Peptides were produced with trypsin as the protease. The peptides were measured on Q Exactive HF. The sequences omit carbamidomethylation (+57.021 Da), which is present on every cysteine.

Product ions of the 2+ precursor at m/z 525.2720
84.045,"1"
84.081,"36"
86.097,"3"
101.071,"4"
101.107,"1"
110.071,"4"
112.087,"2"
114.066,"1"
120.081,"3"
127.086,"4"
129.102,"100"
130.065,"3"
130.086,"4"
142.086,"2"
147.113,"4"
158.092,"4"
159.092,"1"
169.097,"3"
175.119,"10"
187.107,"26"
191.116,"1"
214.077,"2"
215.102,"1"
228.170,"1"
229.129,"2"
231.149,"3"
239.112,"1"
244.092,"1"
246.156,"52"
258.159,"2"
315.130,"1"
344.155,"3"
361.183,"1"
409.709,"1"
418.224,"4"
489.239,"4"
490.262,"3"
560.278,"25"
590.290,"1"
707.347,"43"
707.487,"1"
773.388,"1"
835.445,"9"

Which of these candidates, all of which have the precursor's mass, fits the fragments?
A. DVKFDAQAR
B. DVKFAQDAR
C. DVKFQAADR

Answer B: DVKFAQDAR. How many b and y ions does each candidate match? 8 for A, 10 for B and 8 for C.

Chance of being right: 0.99
Annotated peaks:
m/z 246.156: y2
m/z 707.347: y6
m/z 84.081: immonium K-NH3
m/z 187.107: a2
m/z 560.278: y5
m/z 175.119: y1
m/z 835.445: y7
m/z 418.224: y7++
m/z 489.239: y4
m/z 158.092: y1-NH3
m/z 101.071: immonium Q
m/z 490.262: b4
m/z 120.081: immonium F
m/z 344.155: y3-NH3
m/z 229.129: y2-NH3
m/z 112.087: immonium R-NH3
m/z 228.170: internal-VK
m/z 361.183: y3
m/z 215.102: b2
m/z 409.709: y7-NH3++
m/z 244.092: internal-QD
m/z 84.045: immonium Q-NH3
m/z 101.107: immonium K
m/z 315.130: internal-AQD